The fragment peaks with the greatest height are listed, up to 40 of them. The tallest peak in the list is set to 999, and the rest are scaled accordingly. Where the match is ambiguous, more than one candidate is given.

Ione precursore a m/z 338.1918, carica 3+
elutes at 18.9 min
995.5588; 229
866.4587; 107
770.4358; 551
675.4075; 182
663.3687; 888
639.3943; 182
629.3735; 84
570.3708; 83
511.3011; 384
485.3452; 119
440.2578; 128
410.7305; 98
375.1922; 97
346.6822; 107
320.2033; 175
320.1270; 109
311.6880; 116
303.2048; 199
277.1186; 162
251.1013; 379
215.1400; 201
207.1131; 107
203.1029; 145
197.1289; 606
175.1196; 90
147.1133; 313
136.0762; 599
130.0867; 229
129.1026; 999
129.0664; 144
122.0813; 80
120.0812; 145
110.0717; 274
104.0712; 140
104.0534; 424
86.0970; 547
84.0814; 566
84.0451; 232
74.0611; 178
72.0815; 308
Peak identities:
147.11 y1 +K
74.06 y1^2+
303.20 y3 +GV
440.26 y4 +H
511.30 y5 +A
639.39 y6 +K
320.20 y6^2+
770.44 y7 +M
866.46 b8
129.10 y1-H2O
130.09 y1-NH3
311.69 y6-NH3^2+
346.68 b6-H2O^2+
375.19 b7-H2O^2+
215.14 a2
72.08 imm. V
84.05 imm. E-H2O
84.08 imm. K-NH3
86.10 imm. L/I
104.05 imm. M
110.07 imm. H
Putative IDs:
1. EIMKAHGVK, probability 99%
Modified residues: none
Chemical formula: C44H77N13O12S
Calculated monoisotopic mass: 1011.5535 Da
Share of listed intensity explained: 59%
From protein: UDP-glucose 4-epimerase (GALE, Q14376)
Measured neutral mass: 1011.554 Da

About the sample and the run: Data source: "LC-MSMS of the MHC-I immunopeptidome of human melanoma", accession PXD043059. Organism: Homo sapiens. Conditions of this sample: extract: MHC class I immunoprecipitated peptides. No protease was used to prepare these peptides. MS used: orbitrap.